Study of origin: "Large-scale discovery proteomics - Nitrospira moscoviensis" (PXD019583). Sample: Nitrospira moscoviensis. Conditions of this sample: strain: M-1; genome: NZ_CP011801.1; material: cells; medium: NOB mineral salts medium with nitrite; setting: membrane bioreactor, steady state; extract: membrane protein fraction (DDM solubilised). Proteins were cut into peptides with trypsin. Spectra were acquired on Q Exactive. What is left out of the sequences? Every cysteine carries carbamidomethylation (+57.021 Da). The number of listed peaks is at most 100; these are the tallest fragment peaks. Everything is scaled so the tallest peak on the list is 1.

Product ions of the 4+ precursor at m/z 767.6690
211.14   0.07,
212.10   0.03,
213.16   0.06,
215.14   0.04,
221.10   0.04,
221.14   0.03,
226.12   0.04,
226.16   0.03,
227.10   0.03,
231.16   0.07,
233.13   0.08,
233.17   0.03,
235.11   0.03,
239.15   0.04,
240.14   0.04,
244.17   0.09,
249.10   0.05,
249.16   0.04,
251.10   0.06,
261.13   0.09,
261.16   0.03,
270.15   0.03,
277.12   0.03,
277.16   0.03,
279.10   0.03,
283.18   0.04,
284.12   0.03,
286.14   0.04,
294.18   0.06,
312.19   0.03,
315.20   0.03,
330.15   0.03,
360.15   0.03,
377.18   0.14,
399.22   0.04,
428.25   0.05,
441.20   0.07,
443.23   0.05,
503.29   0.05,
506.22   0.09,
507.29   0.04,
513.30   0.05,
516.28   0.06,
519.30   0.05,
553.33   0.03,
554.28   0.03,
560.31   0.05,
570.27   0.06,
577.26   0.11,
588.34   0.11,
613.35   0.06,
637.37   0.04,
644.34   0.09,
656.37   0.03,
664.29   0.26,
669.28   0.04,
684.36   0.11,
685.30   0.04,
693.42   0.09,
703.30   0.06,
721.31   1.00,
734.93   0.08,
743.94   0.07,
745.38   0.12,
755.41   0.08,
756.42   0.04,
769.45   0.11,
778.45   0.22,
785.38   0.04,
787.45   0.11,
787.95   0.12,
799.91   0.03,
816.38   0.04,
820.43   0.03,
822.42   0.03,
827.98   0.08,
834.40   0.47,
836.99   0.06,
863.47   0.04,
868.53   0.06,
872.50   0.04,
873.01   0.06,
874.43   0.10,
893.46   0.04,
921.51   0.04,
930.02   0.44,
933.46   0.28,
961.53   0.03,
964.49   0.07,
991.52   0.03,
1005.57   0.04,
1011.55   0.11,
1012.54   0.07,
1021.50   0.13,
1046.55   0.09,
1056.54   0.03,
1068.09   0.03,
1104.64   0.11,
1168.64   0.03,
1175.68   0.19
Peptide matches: {"KALDVEVLHVAPLTSVADYLVLGSAESDR": 0.99}
Modifications: none
Theoretical neutral mass: 3066.6237 Da
Precursor mass error: +7.5 ppm
Bond coverage: 18 of 28
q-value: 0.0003
Precursor neutral mass: 3066.647 Da
Peaks accounted for:
377.18 y3
506.22 y4
577.26 y5
664.29 y6
721.31 y7
834.40 y8
933.46 y9
1046.55 y10
428.25 b4
656.37 b6
1005.57 b9
503.29 b9++
1104.64 b10
1175.68 b11
588.34 b11++
743.94 b14++
787.45 b15++
836.99 b16++
872.50 b17++
930.02 b18++
1011.55 b19++
1068.09 b20++
360.15 y3-NH3
703.30 y7-H2O
816.38 y8-H2O
734.93 b14-H2O++
778.45 b15-H2O++
827.98 b16-H2O++
921.51 b18-NH3++
211.14 int PL
213.16 int VL
215.14 int LT
249.16 int YL-CO
251.10 int DY-CO
277.16 int YL
279.10 int DY
286.14 int VAD
294.18 int PLT-H2O
312.19 int PLT
399.22 int ALDV
787.95 b15++ 13C